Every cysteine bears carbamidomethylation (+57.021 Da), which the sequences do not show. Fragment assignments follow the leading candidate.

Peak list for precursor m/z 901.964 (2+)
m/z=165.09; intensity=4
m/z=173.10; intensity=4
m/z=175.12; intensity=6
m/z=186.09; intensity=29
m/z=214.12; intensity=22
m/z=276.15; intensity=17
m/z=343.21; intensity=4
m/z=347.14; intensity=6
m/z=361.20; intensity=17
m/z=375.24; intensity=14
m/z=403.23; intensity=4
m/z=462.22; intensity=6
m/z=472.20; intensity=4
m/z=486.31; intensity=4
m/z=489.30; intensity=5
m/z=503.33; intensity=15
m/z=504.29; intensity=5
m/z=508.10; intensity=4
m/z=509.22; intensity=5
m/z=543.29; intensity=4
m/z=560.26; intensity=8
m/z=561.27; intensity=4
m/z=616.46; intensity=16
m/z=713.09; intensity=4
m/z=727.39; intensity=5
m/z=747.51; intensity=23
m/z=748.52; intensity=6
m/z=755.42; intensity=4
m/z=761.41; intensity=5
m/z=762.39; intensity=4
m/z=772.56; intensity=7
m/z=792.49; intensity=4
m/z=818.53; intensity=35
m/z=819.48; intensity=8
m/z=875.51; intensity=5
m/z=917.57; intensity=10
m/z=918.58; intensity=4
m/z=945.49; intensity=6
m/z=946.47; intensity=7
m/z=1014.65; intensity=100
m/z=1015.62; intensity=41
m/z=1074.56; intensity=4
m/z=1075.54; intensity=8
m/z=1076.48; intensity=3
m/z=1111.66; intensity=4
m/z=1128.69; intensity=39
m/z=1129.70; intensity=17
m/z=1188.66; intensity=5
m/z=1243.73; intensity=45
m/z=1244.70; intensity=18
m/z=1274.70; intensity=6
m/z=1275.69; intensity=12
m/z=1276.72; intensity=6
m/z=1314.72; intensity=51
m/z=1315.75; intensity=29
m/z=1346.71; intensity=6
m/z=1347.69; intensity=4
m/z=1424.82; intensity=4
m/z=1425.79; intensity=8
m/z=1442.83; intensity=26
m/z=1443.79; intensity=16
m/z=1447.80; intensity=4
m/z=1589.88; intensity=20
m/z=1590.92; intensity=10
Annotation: {"175.12": "y1 +R", "375.24": "y3 +SI", "503.33": "y4 +Q", "616.46": "y5 +I", "747.51": "y6 +M", "818.53": "y7 +A", "917.57": "y8 +V", "1014.65": "y9 +P", "508.10": "y9^2+", "1128.69": "y10 +N", "1243.73": "y11 +D", "1314.72": "y12 +A", "1442.83": "y13 +Q", "1589.88": "y14 +F", "214.12": "b2 +NV", "361.20": "b3 +F", "489.30": "b4 +Q", "560.26": "b5 +A", "486.31": "y4-NH3", "1111.66": "y10-NH3", "1424.82": "y13-H2O", "1425.79": "y13-NH3", "343.21": "b3-H2O", "472.20": "b4-NH3", "543.29": "b5-NH3", "186.09": "a2", "761.41": "a7", "504.29": "y4 isotope", "561.27": "b5 isotope", "748.52": "y6 isotope", "819.48": "y7 isotope", "918.58": "y8 isotope", "1015.62": "y9 isotope", "1129.70": "y10 isotope", "1244.70": "y11 isotope", "1315.75": "y12 isotope", "1443.79": "y13 isotope", "1590.92": "y14 isotope"}
Ranking:
1. NVFQADNPVAMIQSIR [99%]
PTMs: none
Neutral mass: 1801.913 Da
Stretches of unproven order: N1-V2, S14-I15

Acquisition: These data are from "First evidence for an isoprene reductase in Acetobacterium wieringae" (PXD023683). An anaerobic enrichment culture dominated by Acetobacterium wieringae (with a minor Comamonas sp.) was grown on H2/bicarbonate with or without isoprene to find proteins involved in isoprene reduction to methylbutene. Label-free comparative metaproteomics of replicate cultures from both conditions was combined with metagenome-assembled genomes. Sample conditions: organism: enrichment culture (Acetobacterium wieringae and Comamonas sp.); material: cells; medium: H2/bicarbonate minimal medium; treatment: isoprene; time: 10 days. Protein digestion was performed with trypsin. How were the spectra acquired? On Orbitrap Fusion Lumos, using HCD. Expect fragment mass errors of up to 0.5 m/z.